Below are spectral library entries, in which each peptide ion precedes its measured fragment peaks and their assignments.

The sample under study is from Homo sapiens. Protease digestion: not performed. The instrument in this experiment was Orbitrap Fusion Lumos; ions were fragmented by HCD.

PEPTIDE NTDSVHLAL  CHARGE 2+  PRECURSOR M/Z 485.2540
m/z=110.071 y=5932 ion=imm H
m/z=120.081 y=3223
m/z=129.102 y=3853
m/z=132.102 y=8464 ion=y1
m/z=136.076 y=7320
m/z=143.082 y=4363
m/z=171.076 y=5999
m/z=182.081 y=2744
m/z=185.129 y=2165 ion=y2-H2O
m/z=188.103 y=9999 ion=a2
m/z=199.071 y=2414 ion=b2-NH3
m/z=201.123 y=2284
m/z=202.107 y=2585
m/z=203.139 y=4761 ion=y2
m/z=213.087 y=2833
m/z=216.098 y=6782 ion=b2
m/z=251.150 y=3822 ion=HL internal
m/z=284.185 y=4761
m/z=285.181 y=1997
m/z=318.640 y=5232 ion=b6-H2O++
m/z=324.167 y=2607 ion=SVH internal
m/z=375.183 y=2769 ion=b7-H2O++
m/z=375.674 y=2096 ion=b7-NH3++
m/z=411.198 y=3113
m/z=437.249 y=2426 ion=SVHL internal
m/z=439.193 y=7553 ion=DSVH internal
m/z=453.282 y=5015 ion=y4
m/z=476.247 y=2148 ion=p-H2O++
m/z=508.287 y=3354
m/z=524.282 y=2284
m/z=550.226 y=2611
m/z=552.278 y=7571
m/z=623.315 y=5305
m/z=636.273 y=3373 ion=b6-H2O
m/z=637.258 y=3032 ion=b6-NH3
m/z=639.385 y=4024 ion=y6
m/z=663.311 y=2436
m/z=754.410 y=8476 ion=y7
m/z=855.457 y=2388 ion=y8
m/z=865.442 y=3232
Certainty: confident, 99%